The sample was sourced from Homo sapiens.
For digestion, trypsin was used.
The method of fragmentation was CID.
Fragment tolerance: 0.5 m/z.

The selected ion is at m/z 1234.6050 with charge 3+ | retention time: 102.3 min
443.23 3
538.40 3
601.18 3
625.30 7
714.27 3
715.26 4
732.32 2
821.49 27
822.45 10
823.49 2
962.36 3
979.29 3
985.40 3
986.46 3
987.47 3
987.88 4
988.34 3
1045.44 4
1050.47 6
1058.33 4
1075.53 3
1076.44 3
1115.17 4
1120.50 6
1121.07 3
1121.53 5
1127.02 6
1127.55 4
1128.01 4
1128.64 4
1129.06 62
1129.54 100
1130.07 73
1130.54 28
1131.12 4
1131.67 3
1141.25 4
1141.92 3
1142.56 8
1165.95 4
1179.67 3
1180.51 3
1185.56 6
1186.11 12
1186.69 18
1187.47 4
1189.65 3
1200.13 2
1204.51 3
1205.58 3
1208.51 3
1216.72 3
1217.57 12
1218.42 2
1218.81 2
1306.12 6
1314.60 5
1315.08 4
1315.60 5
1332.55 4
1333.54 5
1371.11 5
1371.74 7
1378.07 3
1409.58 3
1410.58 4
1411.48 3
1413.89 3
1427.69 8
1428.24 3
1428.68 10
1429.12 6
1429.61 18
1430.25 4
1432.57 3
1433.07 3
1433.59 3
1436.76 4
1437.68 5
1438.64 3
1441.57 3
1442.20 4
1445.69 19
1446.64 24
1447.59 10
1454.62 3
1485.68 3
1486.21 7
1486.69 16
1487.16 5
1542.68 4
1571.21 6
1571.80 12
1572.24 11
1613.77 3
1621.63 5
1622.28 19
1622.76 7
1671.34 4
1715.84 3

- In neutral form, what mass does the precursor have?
  Mass (neutral) 3700.793 Da, computed as (m/z − 1.00728) × 3.

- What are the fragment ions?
  538.40: y2; 625.30: y3; 821.49: y5; 1050.47: y7; 1179.67: y8; 1429.61: y10; 1129.54: y18++; 1186.11: y19++; 1428.24: y23++; 1485.68: y24++; 732.32: b7; 962.36: b9; 1075.53: b10; 1204.51: b11; 1332.55: b12; 1445.69: b13; 1542.68: b14; 1613.77: b15; 601.18: b6-H2O; 822.45: y5 isotope; 1180.51: y8 isotope

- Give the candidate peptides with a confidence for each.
  * NC(+57.02)SVTGIDDLEQIPADTTDINHLETQPVSSK(+304.21) [firm, 99%]